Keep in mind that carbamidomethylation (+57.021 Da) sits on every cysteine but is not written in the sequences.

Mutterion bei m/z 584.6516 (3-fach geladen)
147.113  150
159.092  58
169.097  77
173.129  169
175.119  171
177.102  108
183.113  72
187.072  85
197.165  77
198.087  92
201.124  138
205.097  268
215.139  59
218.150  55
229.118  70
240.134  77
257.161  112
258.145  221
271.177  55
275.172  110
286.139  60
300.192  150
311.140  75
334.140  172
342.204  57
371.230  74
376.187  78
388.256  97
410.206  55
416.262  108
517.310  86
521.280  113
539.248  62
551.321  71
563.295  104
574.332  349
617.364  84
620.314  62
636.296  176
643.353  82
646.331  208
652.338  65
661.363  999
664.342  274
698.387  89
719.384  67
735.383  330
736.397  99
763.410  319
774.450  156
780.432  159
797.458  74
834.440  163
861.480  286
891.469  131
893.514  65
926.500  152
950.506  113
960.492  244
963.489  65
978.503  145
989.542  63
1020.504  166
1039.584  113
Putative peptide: SGRYVTVQSISGTGALR
Posterior probability: 99%
PTMs: none; Formula: C74H126N24O25; Monoisotopic mass: 1750.9326 Da; Error: +0.2 ppm; Bonds covered: 10 of 16; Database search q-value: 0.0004; From protein: Aspartate aminotransferase, mitochondrial (GOT2, P08907); Location: 94-110; Observed mass: 1750.933 Da; Residues whose order the peaks leave open: S1-V5, G14-L16
Identified fragments: 173.129: int. VT-CO | 175.119: y1 | 183.113: int. VT-H2O | 201.124: int. VT | 240.134: int. ISG-H2O | 258.145: int. ISG | 271.177: y2-NH3 | 300.192: int. VTV | 416.262: y4 | 517.310: y5 | 563.295: b5 | 574.332: y6 | 643.353: y7-H2O | 646.331: b6-H2O | 661.363: y7 | 664.342: b6 | 763.410: b7 | 774.450: y8 | 861.480: y9 | 891.469: b8 | 950.506: a9 | 960.492: b9-H2O | 978.503: b9 | 989.542: y10
Apparently also in the isolation window: KLEVFYIQK, 2+, precursor 584.34. Ions: 147.113: y1 | 275.172: y2 | 371.230: b3 | 388.256: y3 | 551.321: y4 | 617.364: b5 | 698.387: y5 | 780.432: b6 | 797.458: y6 | 893.514: b7 | 926.500: y7 | 1039.584: y8

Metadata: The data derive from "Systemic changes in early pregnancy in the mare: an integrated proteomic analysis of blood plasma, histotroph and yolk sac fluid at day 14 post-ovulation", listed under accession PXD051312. Sample from Equus caballus. The protease here was trypsin. Fragmentation was carried out by HCD.